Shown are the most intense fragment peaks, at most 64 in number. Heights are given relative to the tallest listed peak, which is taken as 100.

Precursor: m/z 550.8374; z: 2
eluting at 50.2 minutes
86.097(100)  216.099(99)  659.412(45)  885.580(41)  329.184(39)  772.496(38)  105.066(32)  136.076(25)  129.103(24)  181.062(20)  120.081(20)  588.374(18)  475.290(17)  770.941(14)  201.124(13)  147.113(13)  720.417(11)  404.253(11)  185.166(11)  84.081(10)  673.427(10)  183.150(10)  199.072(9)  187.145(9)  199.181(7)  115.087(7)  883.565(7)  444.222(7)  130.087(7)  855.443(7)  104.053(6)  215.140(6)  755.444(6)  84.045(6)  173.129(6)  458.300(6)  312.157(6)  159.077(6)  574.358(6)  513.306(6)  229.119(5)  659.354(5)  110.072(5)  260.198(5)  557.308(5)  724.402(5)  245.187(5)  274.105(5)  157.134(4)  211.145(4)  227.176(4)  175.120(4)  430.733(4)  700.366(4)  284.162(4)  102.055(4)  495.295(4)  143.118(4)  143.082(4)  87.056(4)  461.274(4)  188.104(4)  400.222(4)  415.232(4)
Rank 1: SQLLAIAGSLK - 99%
Modifications: none
Formula: C49H89N13O15
Theoretical neutral mass: 1099.6601 Da
Explained intensity: 63%
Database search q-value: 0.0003
Observed mass: 1099.660 Da
Assigned peaks: 86.097: imm L/I | 216.099: b2 | 659.412: y7 | 885.580: y9 | 329.184: b3 | 772.496: y8 | 129.103: y1-18 | 588.374: y6 | 475.290: y5 | 201.124: int(SL) | 147.113: y1 | 404.253: y4 | 84.081: imm K-17 | 199.072: b2-17 | 199.181: int(LL-28) | 130.087: y1-17 | 84.045: imm Q-17 | 173.129: int(SL-28) | 312.157: b3-17 | 513.306: b5 | 260.198: y2 | 227.176: int(LL) | 495.295: b5-18 | 188.104: a2

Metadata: Proteins extracted from anaerobic cultures, FASP trypsin digestion (30 kDa filters), desalted; 1 µg peptides on XSelect CSH C18 nanoLC, 90 min gradient, Orbitrap Fusion DDA, HCD MS2 at 30,000 resolution, 5 m/z isolation window. Conditions of this sample: organism: mouse cecal microbiota; treatment: 100% U-13C glucose labelling; medium: deoxygenated M9 medium with 0.3 g/L sodium thioglycolate; setting: anaerobic incubation. The proteins had been digested by trypsin. The fragmentation method was HCD, and the measurements were made on Orbitrap Fusion Lumos.